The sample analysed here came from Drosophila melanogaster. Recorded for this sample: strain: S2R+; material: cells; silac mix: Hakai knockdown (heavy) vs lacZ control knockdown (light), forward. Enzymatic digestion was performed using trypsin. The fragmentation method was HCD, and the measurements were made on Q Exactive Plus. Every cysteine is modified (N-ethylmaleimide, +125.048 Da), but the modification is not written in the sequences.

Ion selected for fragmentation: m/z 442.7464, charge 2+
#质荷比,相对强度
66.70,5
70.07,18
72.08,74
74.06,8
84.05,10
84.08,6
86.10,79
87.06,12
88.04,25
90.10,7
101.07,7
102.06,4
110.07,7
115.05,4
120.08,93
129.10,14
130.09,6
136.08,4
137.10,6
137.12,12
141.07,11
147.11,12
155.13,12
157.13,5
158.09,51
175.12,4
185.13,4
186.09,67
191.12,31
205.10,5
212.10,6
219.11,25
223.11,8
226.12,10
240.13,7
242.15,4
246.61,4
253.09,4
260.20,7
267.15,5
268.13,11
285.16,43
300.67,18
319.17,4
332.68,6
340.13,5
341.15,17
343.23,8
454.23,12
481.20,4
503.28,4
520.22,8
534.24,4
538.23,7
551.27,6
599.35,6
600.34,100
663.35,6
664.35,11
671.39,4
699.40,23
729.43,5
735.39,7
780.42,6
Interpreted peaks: y5 = 600.34, imm(L/I) = 86.10, imm(V) = 72.08, b2 = 186.09, a2 = 158.09, b3 = 285.16, y6 = 699.40, y5++ = 300.67, imm(P) = 70.07, internal-PNE = 341.15, y1-H2O = 129.10, internal-PNEL = 454.23, a1 = 87.06, y1 = 147.11, b3-NH3 = 268.13, imm(E-H2O) = 84.05, y2 = 260.20, imm(K-NH3) = 84.08, internal-PN = 212.10, y1-NH3 = 130.09, b3-H2O = 267.15, y4 = 503.28, imm(E) = 102.06
ID: NAVPNELK
Estimated confidence: 99%
Elemental formula: C38H65N11O13
Error: +2.2 ppm
Explained intensity: 59%
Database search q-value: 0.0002
From protein: Dipeptidase B, isoform A (Dip-B, Q9VFQ9)
Taxon: Drosophila melanogaster
Measured neutral mass: 883.478 Da